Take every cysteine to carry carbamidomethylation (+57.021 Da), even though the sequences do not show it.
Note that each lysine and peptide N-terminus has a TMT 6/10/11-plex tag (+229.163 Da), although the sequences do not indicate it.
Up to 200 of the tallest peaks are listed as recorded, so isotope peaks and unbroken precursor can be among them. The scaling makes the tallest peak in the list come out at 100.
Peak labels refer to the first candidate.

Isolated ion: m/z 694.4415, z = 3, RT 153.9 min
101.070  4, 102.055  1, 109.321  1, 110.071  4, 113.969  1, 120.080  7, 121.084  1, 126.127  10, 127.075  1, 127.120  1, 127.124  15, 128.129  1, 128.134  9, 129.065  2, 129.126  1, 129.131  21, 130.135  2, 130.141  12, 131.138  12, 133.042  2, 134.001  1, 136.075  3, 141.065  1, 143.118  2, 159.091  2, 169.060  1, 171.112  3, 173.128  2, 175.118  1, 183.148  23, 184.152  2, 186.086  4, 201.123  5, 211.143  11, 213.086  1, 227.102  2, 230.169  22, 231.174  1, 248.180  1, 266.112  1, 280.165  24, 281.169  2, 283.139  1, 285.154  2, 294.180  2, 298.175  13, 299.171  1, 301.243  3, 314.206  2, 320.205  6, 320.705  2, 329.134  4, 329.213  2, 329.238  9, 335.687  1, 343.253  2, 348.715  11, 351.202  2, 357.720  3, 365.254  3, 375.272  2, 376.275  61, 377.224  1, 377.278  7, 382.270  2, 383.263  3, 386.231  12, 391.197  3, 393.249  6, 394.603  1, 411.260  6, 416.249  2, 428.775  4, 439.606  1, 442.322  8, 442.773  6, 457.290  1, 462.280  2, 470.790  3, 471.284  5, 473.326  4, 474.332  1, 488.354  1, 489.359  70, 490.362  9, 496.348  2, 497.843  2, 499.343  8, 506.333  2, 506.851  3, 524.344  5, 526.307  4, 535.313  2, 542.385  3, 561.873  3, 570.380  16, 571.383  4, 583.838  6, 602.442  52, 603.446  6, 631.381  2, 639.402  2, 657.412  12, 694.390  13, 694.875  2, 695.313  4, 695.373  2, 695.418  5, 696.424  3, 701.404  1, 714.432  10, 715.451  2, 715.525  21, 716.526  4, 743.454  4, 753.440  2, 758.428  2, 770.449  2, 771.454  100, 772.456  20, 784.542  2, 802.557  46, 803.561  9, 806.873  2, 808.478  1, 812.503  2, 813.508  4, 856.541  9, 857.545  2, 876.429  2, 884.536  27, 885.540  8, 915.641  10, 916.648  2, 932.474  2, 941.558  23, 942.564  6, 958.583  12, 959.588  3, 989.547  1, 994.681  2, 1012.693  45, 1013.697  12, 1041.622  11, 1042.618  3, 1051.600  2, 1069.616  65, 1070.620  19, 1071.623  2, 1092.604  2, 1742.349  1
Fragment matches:
m/z 376.275: y1
m/z 489.359: y2
m/z 602.442: y3
m/z 715.525: y4
m/z 802.557: y5
m/z 915.641: y6
m/z 1012.693: y7
m/z 506.851: y7^2
m/z 329.238: b1
m/z 442.322: b2
m/z 499.343: b3
m/z 570.380: b4
m/z 657.412: b5
m/z 714.432: b6
m/z 771.454: b7
m/z 884.536: b8
m/z 941.558: b9
m/z 1069.616: b10
m/z 784.542: y5-18
m/z 994.681: y7-18
m/z 497.843: y7-18^2
m/z 561.873: y8-18^2
m/z 639.402: b5-18
m/z 753.440: b7-18
m/z 1051.600: b10-18
m/z 301.243: a1
m/z 542.385: a4
m/z 743.454: a7
m/z 856.541: a8
m/z 1041.622: a10
m/z 129.065: GA internal
m/z 143.118: LG-28 internal
m/z 171.112: LG internal
m/z 173.128: LS-28 internal
m/z 183.148: PL-28 internal
m/z 186.086: GQ internal
m/z 201.123: LS internal
m/z 211.143: PL internal
m/z 280.165: PLS-18 internal
m/z 283.139: GQP internal
m/z 285.154: GGIG internal
m/z 298.175: PLS internal
m/z 299.171: IGQ internal
m/z 314.206: LSL internal
m/z 411.260: PLSL internal
m/z 524.344: PLSLL internal
m/z 101.070: Imm-Q
m/z 230.169: intact tag
m/z 126.127: tag reporter
m/z 127.120: tag reporter
m/z 127.124: tag reporter
m/z 128.129: tag reporter
m/z 128.134: tag reporter
m/z 129.126: tag reporter
m/z 129.131: tag reporter
m/z 130.135: tag reporter
m/z 130.141: tag reporter
m/z 131.138: tag reporter
m/z 184.152: PL-28 internal+i
m/z 231.174: intact tag+i
m/z 281.169: PLS-18 internal+i
m/z 377.278: y1+i
m/z 490.362: y2+i
m/z 571.383: b4+i
m/z 603.446: y3+i
m/z 716.526: y4+i
m/z 772.456: b7+i
m/z 803.561: y5+i
m/z 857.545: a8+i
m/z 885.540: b8+i
m/z 916.648: y6+i
m/z 942.564: b9+i
m/z 1013.697: y7+i
m/z 1042.618: a10+i
m/z 1070.620: b10+i
m/z 1071.623: b10+2i
Top hit: VLGASGGIGQPLSLLLK
Assignment confidence: 99%
Other contenders: none in contention
Chemical formula: C90[13C]8H171N21[15N]2O25
Calculated mass: 2080.3026 Da
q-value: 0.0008
Protein: Malate dehydrogenase, mitochondrial (MDH2, K0J107)
Residues whose order the peaks leave open: none

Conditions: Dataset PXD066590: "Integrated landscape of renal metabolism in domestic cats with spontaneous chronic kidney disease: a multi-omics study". Source organism: Felis catus. Sample conditions: material: kidney cortex. Enzymatic digestion was performed using trypsin. Note that the instrument was Orbitrap Fusion Lumos.